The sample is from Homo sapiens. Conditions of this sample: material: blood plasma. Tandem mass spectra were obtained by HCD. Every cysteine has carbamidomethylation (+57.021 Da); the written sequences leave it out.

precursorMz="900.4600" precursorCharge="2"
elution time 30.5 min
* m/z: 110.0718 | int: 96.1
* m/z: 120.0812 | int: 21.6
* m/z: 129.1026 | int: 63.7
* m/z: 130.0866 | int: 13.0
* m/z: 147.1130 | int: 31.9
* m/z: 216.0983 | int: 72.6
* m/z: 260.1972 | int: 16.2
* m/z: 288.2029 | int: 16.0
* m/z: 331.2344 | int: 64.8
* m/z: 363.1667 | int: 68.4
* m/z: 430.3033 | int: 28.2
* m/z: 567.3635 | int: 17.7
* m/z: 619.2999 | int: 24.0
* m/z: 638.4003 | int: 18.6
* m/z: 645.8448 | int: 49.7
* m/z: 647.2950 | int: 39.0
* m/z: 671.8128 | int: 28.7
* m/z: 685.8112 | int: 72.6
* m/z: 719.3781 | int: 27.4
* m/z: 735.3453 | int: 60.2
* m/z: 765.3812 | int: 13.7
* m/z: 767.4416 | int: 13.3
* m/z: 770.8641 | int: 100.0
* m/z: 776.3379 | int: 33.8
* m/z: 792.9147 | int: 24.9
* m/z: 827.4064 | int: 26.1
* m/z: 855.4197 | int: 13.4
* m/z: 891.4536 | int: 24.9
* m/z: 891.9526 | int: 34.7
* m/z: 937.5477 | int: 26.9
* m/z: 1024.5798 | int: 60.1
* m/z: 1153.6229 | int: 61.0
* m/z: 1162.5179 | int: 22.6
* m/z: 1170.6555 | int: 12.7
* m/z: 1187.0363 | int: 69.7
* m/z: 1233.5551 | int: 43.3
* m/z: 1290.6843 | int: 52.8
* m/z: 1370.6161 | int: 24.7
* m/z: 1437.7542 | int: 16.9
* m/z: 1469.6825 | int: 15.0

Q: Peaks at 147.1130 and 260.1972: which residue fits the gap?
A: The match is leucine or isoleucine (L/I): gap 113.0842, residue mass 113.0841.

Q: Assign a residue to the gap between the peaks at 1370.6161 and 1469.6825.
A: A residue mass of 99.0684, that of valine (V), matches the observed gap of 99.0664.

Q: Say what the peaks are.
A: 147.1130: y_1 +K, 260.1972: y_2 +L, 331.2344: y_3 +A, 430.3033: y_4 +V, 567.3635: y_5 +H, 638.4003: y_6 +A, 767.4416: y_7 +E, 937.5477: y_9 +GL, 1024.5798: y_10 +S, 1153.6229: y_11 +E, 1290.6843: y_12 +H, 645.8448: y_12(2+), 1437.7542: y_13 +F, 719.3781: y_13(2+), 792.9147: y_14(2+) +F, 216.0983: b_2 +TN, 363.1667: b_3 +F, 647.2950: b_5 +FH, 776.3379: b_6 +E, 1162.5179: b_10, 1233.5551: b_11 +A, 1370.6161: b_12 +H, 685.8112: b_12(2+), 1469.6825: b_13 +V, 735.3453: b_13(2+), 770.8641: b_14(2+) +A, 827.4064: b_15(2+) +L, 129.1026: y_1-H2O, 130.0866: y_1-NH3, 619.2999: a_5, 891.4536: parent-H2O(2+), 891.9526: parent-NH3(2+), 110.0718: immonium H, 120.0812: immonium F

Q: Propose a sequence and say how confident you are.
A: TNFFHESGLEAHVALK (confidence 99%)

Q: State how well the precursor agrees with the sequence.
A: Calculated m/z 900.4574 implies an error of +2.9 ppm.

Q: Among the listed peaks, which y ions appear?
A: y1, y2, y3, y4, y5, y6, y7, y9, y10, y11, y12, y13 and y14.

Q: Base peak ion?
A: m/z: 770.8641 | Ion: b_14(2+) | Description: the first 14 residues (TNFFHESGLEAHVA), charge 2+

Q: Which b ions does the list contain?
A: b2, b3, b5, b6, b10, b11, b12, b13, b14 and b15.